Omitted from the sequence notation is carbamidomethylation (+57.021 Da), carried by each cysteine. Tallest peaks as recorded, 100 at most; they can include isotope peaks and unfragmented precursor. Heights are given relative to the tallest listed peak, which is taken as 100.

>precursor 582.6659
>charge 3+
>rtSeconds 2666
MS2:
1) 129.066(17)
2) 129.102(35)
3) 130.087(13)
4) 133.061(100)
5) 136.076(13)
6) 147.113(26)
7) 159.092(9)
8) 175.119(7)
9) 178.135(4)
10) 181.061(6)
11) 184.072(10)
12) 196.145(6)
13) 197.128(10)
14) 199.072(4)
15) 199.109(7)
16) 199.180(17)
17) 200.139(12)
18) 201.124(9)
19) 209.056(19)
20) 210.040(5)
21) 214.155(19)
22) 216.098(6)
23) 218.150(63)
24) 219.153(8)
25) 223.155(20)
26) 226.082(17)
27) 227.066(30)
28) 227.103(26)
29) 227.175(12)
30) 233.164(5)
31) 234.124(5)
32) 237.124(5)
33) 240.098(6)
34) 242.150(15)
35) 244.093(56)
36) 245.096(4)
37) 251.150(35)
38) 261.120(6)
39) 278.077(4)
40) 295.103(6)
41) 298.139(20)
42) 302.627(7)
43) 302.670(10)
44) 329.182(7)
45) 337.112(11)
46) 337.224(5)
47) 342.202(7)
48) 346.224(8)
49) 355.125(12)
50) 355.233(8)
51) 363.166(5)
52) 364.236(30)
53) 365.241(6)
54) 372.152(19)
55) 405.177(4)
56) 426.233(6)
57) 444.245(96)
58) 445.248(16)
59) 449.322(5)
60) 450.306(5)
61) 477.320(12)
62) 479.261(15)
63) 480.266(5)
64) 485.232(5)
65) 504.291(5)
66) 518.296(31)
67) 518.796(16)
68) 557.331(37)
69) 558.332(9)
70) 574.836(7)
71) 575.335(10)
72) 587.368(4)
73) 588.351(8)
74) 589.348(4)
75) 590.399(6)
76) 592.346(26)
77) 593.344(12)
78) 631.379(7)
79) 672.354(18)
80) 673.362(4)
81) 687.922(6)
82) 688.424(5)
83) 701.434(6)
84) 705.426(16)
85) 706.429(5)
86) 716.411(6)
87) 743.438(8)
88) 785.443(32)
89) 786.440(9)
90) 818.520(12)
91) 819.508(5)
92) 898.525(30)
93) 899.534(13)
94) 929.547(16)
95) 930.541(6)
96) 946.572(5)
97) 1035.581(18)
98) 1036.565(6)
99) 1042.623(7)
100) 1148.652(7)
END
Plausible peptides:
#1 DQQIILHLLDIPEAK (99%)
Monoisotopic mass: 1744.9723 Da | Mass error: +2.0 ppm | Share of listed intensity explained: 67% | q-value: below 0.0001 | Taxon: Echinococcus multilocularis | Order taken from the database: D1-Q2, P12-E13
Interpreted peaks: 444.25 = y_4; 218.15 = y_2; 244.09 = b_2; 557.33 = y_5; 129.10 = y_1-H2O; 251.15 = internal LH; 785.44 = y_7; 518.30 = y_9++; 898.53 = y_8; 364.24 = internal ILH; 227.07 = b_2-NH3; 147.11 = y_1; 227.10 = internal PE; 298.14 = internal PEA; 223.16 = internal LH-CO; 372.15 = b_3; 214.16 = internal QI-CO; 1035.58 = y_9; 672.35 = y_6; 226.08 = b_2-H2O; 199.18 = internal II-CO; 518.80 = y_9++ isotope; 445.25 = y_4 isotope; 242.15 = internal QI; 479.26 = internal HLLD; 130.09 = y_1-NH3; 899.53 = y_8 isotope; 355.13 = b_3-NH3; 200.14 = y_2-H2O; 227.18 = internal II; 477.32 = internal IILH; 575.34 = y_10++ isotope; 201.12 = y_2-NH3; 558.33 = y_5 isotope; 786.44 = y_7 isotope; 743.44 = y_13-NH3++; 355.23 = internal QII; 219.15 = y_2 isotope; 342.20 = internal LLD; 574.84 = y_10++; 631.38 = y_11++; 199.11 = internal PE-CO; 329.18 = y_3-H2O; 426.23 = y_4-H2O; 216.10 = a_2; 365.24 = internal ILH isotope; 687.92 = y_12++; 688.42 = y_12++ isotope; 485.23 = b_4; 480.27 = internal HLLD isotope; 673.36 = y_6 isotope; 245.10 = b_2 isotope

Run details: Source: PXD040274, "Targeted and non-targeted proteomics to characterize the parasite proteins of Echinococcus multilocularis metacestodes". Sample from Echinococcus multilocularis. Vesicle tissue lysed in 8 M urea, reduced, alkylated, short SDS-PAGE, lane cut into five slices, in-gel trypsin digestion; nanoLC C18 40-min gradient on Q Exactive, data-dependent top-10 label-free acquisition. Conditions of this sample: material: metacestode vesicle tissue; method: nanoLC C18, Q Exactive, data-dependent label-free. Proteolysis: trypsin. Fragmentation by HCD.